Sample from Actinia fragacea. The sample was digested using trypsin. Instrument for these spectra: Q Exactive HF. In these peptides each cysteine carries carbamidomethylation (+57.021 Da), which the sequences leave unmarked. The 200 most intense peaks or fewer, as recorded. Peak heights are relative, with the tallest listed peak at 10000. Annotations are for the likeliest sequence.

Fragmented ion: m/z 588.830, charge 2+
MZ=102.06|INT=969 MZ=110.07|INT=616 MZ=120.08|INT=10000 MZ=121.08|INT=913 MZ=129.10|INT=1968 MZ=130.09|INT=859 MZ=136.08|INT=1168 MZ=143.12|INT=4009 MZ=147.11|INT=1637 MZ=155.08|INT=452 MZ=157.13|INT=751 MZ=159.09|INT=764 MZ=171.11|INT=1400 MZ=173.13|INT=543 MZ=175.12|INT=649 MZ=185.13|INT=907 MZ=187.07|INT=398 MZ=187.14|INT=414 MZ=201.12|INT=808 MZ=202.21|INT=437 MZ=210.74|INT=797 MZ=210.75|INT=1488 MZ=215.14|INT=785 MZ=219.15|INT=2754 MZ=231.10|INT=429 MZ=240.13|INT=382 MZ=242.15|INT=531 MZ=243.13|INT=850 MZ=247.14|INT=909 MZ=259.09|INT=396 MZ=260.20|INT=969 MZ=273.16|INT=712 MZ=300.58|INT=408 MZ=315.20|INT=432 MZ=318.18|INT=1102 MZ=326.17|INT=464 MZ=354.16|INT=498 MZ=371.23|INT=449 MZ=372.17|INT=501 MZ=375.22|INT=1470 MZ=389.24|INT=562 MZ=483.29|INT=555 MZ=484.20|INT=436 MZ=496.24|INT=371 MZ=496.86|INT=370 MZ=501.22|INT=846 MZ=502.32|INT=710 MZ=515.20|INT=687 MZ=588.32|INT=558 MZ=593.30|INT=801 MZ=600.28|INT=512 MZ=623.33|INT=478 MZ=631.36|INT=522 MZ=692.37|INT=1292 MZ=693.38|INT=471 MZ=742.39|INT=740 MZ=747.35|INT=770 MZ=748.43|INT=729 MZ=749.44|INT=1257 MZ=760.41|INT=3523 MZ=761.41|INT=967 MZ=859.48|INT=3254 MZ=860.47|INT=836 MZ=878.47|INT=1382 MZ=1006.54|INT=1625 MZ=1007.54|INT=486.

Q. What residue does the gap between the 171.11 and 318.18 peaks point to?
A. A gap of 147.07 fits phenylalanine (F), residue mass 147.07.

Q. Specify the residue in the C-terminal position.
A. Lysine, symbol K.

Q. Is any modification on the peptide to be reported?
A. Modifications to report: none.

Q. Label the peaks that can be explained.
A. y1 +K (147.11) | y2 +I (260.20) | y3 +E (389.24) | y4 +I (502.32) | y5 +E (631.36) | y6 +E (760.41) | y7 +V (859.48) | y8 +F (1006.54) | b2 +GL (171.11) | b3 +F (318.18) | y1-H2O (129.10) | y1-NH3 (130.09) | y3-H2O (371.23) | y6-H2O (742.39) | a2 (143.12) | int EI-CO (215.14) | int FV-CO (219.15) | int EE-CO (231.10) | int EI (243.13) | int FV (247.14) | int EE (259.09) | int EEI-H2O (354.16) | int EEI (372.17) | int EEIE (501.22) | imm E (102.06) | imm F (120.08) | imm F 13C (121.08) | y6 13C (761.41) | y7 13C (860.47) | y8 13C (1007.54)

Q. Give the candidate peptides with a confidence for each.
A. GLFVEEIEIK
Est. probability: 99%

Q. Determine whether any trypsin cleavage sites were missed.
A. Missed sites: 0.

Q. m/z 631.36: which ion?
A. Ion: y5. m/z: 631.36. Corresponds to the last 5 residues (EIEIK), charge 1+.

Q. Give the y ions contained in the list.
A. y1, y2, y3, y4, y5, y6, y7 and y8.